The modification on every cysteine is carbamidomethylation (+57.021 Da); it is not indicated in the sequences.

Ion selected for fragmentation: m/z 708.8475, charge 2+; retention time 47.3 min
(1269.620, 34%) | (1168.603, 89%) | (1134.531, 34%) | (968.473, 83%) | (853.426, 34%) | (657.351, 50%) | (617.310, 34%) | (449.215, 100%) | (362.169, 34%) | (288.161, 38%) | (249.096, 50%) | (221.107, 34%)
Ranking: {"[-17.0265]-QHLSPVDTAYFR": "60%"}
Measured neutral mass: 1415.680 Da
Peaks accounted for:
| m/z | ion |
|---|---|
| 449.215 | b4 |
| 1168.603 | y10 |
| 968.473 | y8 |
| 249.096 | b2 |
| 221.107 | a2 |
| 853.426 | y7-18 |

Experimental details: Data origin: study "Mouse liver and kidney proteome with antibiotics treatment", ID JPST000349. The sample was obtained from Mus musculus. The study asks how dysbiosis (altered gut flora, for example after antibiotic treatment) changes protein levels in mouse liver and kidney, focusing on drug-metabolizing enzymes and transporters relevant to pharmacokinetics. Recorded for this sample: material: liver. The peptides come from proteins digested with trypsin. The experiment used TripleTOF 5600 as its mass spectrometer.